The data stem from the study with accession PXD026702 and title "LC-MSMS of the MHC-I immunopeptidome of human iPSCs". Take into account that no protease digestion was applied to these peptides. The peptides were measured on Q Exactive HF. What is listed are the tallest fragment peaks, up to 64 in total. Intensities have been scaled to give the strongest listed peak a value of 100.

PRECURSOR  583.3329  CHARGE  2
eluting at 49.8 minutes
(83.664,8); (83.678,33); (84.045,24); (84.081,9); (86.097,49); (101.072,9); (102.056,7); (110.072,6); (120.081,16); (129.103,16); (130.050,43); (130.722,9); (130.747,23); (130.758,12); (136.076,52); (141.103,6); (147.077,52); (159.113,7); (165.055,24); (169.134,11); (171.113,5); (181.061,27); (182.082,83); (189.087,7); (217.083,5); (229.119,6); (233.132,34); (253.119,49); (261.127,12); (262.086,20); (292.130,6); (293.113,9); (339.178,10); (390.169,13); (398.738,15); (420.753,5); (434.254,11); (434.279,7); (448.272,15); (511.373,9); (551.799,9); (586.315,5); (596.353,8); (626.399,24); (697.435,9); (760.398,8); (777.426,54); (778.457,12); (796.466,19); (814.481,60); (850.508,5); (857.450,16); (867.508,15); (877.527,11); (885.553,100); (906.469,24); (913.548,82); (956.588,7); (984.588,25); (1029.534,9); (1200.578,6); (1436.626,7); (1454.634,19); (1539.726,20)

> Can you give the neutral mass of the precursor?
1164.651 Da; that is (m/z − 1.00728) times 2.

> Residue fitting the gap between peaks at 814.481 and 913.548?
A residue mass of 99.068, that of valine (V), matches the observed gap of 99.067.

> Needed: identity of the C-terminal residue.
Tyrosine, symbol Y.

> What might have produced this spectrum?
* RKILDTSVAY - confident, 99%

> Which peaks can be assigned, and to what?
imm K-NH3 84.081
imm L/I 86.097
imm Y 136.076
y1 182.082
y2 253.119
b7-H2O^2 398.738
b8-H2O^2 448.272
b4 511.373
b5 626.399
b7-H2O 796.466
b7 814.481
a8 885.553
b8 913.548
a9 956.588
b9 984.588

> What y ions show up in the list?
y1 and y2.